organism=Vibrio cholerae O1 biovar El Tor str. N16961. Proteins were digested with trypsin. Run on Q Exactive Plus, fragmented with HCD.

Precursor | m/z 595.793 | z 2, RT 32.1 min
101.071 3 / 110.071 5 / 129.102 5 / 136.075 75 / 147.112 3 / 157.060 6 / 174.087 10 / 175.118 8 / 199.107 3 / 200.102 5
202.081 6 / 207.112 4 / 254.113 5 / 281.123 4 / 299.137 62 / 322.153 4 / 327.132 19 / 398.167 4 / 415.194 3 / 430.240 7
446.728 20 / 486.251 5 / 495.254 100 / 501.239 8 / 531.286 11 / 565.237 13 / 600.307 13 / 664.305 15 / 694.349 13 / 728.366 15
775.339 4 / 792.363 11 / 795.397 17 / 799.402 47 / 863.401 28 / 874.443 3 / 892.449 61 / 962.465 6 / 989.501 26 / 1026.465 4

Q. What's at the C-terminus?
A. Arginine, i.e. R.

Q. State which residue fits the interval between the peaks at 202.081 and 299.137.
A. gap=97.056; residue=proline (P); residue mass=97.053

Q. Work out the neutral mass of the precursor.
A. A neutral mass of 1189.571 Da follows from (m/z − 1.00728) × 2.

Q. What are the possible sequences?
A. {"NSPPTYTGPTR": "99%"}

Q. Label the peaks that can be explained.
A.
m/z 175.118: y1
m/z 430.240: y4
m/z 531.286: y5
m/z 694.349: y6
m/z 795.397: y7
m/z 892.449: y8
m/z 446.728: y8++
m/z 989.501: y9
m/z 495.254: y9++
m/z 202.081: b2
m/z 299.137: b3
m/z 874.443: y8-H2O
m/z 486.251: y9-H2O++
m/z 281.123: b3-H2O
m/z 174.087: a2
m/z 199.107: int PT
m/z 136.075: immonium Y

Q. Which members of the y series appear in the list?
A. y1, y4, y5, y6, y7, y8 and y9.

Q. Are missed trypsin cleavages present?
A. The peptide contains none.